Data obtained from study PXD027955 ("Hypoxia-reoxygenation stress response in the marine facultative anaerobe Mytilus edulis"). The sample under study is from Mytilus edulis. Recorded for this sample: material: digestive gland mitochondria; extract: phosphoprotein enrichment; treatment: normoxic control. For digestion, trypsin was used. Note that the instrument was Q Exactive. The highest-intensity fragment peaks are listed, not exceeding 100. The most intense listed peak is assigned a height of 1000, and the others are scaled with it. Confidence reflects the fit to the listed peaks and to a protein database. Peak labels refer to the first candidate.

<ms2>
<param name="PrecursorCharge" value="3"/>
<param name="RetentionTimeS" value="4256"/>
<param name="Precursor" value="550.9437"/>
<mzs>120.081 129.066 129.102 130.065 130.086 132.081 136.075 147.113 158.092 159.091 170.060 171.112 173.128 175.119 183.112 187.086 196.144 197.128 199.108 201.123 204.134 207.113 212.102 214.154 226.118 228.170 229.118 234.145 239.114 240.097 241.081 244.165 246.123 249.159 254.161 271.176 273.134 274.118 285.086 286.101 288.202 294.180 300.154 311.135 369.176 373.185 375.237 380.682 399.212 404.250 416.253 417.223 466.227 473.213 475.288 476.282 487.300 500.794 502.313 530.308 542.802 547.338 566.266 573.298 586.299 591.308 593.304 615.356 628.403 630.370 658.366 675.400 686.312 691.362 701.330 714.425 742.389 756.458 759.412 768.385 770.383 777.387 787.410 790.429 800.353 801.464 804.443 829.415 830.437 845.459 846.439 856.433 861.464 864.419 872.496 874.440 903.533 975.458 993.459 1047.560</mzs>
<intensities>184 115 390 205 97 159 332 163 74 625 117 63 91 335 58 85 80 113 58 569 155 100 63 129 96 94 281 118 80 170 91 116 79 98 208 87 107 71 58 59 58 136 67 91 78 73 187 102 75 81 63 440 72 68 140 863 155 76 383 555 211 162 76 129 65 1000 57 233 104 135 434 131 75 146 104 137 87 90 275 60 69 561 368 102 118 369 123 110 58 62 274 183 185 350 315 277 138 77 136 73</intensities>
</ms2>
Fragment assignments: Y immonium 136.075, y1-NH3 158.092, W immonium 159.091, internal SI-CO 173.128, y1 175.119, internal SI-H2O 183.112, internal SI 201.123, internal SW-CO 246.123, b2 254.161, y2-NH3 271.176, internal SW 274.118, y2 288.202, y3 375.237, y6-NH3²⁺ 380.682, b3-H2O 399.212, b3 417.223, y4 476.282, a4 502.313, b4 530.308, y5-H2O 573.298, y5 591.308, a5 630.370, b5 658.366, a6 759.412, b6-NH3 770.383, y6 777.387, b6 787.410, b7-H2O 856.433, y7 864.419, b7 874.440, y8-H2O 975.458, y8 993.459
Candidates:
#1 RPYIQESWDTSIR	high, 99%
PTMs: none
Molecular formula: C73H111N21O23
Matched intensity: 52%
Bonds covered: 11 of 12
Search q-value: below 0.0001
Protein match: Small ribosomal subunit protein mS40 (MEDL_67571, A0A8S3VE35)
Organism: Mytilus edulis
Precursor neutral mass: 1649.809 Da
Likely co-fragmented peptide: DLASVQALQR [z=2] - b2 229.118, b3 300.154, y4 487.300, y5 615.356, y6 714.425, y8 872.496